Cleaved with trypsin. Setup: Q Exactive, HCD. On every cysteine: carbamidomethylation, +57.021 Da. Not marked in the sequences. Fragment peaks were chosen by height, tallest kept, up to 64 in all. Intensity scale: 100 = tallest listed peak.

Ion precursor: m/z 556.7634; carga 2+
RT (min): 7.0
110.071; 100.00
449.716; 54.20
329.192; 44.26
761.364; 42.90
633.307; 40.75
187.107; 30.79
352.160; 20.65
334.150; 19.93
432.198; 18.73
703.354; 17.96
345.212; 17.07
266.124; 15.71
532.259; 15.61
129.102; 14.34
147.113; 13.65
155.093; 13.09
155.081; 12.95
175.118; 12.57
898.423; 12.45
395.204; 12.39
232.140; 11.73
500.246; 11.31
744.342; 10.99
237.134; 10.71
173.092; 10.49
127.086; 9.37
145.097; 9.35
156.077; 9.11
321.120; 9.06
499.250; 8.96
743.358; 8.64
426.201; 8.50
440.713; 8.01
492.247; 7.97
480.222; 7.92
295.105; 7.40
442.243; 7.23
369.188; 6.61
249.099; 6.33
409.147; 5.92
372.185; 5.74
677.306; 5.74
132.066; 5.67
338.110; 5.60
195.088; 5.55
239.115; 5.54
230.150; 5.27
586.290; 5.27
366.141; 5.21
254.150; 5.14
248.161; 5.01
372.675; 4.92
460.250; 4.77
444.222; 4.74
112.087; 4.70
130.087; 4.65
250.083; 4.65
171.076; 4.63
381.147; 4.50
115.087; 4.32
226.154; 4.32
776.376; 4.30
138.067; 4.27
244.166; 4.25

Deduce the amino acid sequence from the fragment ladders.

A neutral mass of 1111.512 Da follows from the precursor at m/z 556.7634 with charge 2+.

The y-ion series, read from the C-terminus, with a start of 19.018 (water plus a proton):
y1 175.118: +156.100 = R
y2 232.140: +57.022 = G
y3 395.204: +163.064 = Y
y4 532.259: +137.055 = H
y5 633.307: +101.048 = T
y6 761.364: +128.057 = Q
y7 898.423: +137.059 = H
Taking the last y ion from MH+ leaves 214.10 = a gap that fits D + V (order open)

b series | from N-terminus | start H+ (1.007):
b 352.160: +351.153 = a gap, left open
b 480.222: +128.062 = Q

Together the steps give <gap 214.10>HQTHYGR, with each open stretch written as its mass.

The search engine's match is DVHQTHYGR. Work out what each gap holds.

DV accounts for the 214.10 gap (calc. 214.095).
The whole peptide comes to 1111.516 Da, against 1111.512 measured.

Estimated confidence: confident
What each peak is: imm(H) at 110.071; imm(R-17) at 112.087; y1 at 175.118; a2 at 187.107; y2 at 232.140; internal-VH at 237.134; internal-HQ at 266.124; b3-18 at 334.150; b3 at 352.160; y6-18(2+) at 372.185; y6-17(2+) at 372.675; y3 at 395.204; b7-18(2+) at 432.198; y7-18(2+) at 440.713; y7(2+) at 449.716; b4 at 480.222; y8(2+) at 499.250; y4 at 532.259; y5 at 633.307; y6-18 at 743.358; y6-17 at 744.342; y6 at 761.364; y7 at 898.423